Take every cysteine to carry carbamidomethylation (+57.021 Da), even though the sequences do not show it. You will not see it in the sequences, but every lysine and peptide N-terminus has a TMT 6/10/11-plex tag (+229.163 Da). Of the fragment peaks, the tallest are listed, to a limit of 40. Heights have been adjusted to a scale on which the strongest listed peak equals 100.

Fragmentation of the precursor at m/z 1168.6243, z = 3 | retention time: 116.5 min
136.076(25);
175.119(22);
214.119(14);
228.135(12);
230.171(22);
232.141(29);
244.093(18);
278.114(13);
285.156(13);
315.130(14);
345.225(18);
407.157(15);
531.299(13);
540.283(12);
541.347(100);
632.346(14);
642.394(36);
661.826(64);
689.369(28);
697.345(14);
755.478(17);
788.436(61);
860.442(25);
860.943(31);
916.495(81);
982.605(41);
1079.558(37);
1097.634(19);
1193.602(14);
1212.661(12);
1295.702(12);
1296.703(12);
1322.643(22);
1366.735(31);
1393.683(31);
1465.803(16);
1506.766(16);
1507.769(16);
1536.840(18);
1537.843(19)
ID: ATETGVQYNEAINVAIAVAM[Oxidation]DDGGLLTPVLGR, high
Precursor mass error: +9.4 ppm | Intensity explained: 86% | Bond coverage: 19 of 31 | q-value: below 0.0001 | Protein match: Dihydrolipoamide acetyltransferase component of pyruvate dehydrogenase complex (Synpcc7942_1068, Q31PC1) | Residues: 281-312 | Taxon: Synechococcus elongatus | Neutral mass: 3502.851 Da | Stretches of unproven order: A1-E3, N13-M20, G23-L25, P28-V29
Fragment assignments: [(136.076, "imm Y"), (175.119, "y1"), (214.119, "int(NV)"), (228.135, "int(VQ)"), (230.171, "whole tag"), (232.141, "y2"), (244.093, "int(NE)"), (278.114, "int(YN)"), (285.156, "int(GVQ)"), (315.130, "int(NEA)"), (345.225, "y3"), (407.157, "int(YNE)"), (531.299, "b3"), (541.347, "y5"), (632.346, "b4"), (642.394, "y6"), (689.369, "b5"), (755.478, "y7"), (788.436, "b6"), (916.495, "b7"), (982.605, "y10"), (1079.558, "b8"), (1097.634, "y11"), (1193.602, "b9"), (1212.661, "y12"), (1295.702, "y13-64"), (1296.703, "y13-64 iso1"), (1322.643, "b10"), (1366.735, "y14-64"), (1393.683, "b11"), (1465.803, "y15-64"), (1506.766, "b12"), (1507.769, "b12 iso1"), (1536.840, "y16-64"), (1537.843, "y16-64 iso1")]

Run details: Organism of origin: Synechococcus elongatus PCC 7942 = FACHB-805. The study installs and optimizes an orthogonal degron system for inducible, controlled protein degradation in the cyanobacterium Synechococcus elongatus PCC 7942. Proteome-wide effects were assessed by TMT-labelled quantitative proteomics comparing uninduced cultures with cultures induced for 2 h and 4 h, three replicates each, all multiplexed in one run. Conditions of this sample: strain: PCC 7942; method: TMT labelling, nanoLC-MS/MS Q Exactive HF-X, HCD DDA; mixed conditions: uninduced, 2 h induced, 4 h induced degron system (3 replicates each). The proteins had been digested by trypsin.